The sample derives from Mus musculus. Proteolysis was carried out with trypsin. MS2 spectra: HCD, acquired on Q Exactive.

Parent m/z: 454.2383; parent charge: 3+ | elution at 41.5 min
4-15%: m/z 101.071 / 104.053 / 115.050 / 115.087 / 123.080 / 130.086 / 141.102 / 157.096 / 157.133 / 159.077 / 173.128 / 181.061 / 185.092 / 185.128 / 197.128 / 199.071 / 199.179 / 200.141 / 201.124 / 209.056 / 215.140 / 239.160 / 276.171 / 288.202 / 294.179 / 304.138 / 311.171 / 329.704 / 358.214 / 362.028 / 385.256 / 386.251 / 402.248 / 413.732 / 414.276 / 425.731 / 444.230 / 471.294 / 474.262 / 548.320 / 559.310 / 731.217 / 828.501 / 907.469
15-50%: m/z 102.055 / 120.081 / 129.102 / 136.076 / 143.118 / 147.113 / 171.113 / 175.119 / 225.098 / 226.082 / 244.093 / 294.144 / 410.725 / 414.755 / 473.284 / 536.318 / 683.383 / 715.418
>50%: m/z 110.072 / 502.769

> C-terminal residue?
K, lysine.

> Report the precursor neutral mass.
1359.693 Da, obtained as 3 × (m/z − 1.00728).

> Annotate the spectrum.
{"y1 +K": 147.113, "y2 +F": 294.179, "y3 +K[+114.0429]": 536.318, "y4 +F": 683.383, "y5^2 +H": 410.725, "y6 +S": 907.469, "y7^2 +P": 502.769, "y8^2 +L": 559.310, "b2 +EN": 244.093, "y1-H2O": 129.102, "y1-NH3": 130.086, "y2-H2O": 276.171, "b2-H2O": 226.082, "a1": 102.055, "PS-CO internal": 157.096, "PS internal": 185.092, "SH internal": 225.098, "Imm-H": 110.072, "Imm-F": 120.081}

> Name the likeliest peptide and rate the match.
{"ENLPSHFK[+114.0429]FK": 0.99}

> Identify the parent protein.
Phosphatidylinositol 5-phosphate 4-kinase type-2 gamma (Pip4k2c, Q91XU3), residues 92 to 101.

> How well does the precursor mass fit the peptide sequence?
Against the calculated m/z of 454.2385, the error is -0.3 ppm.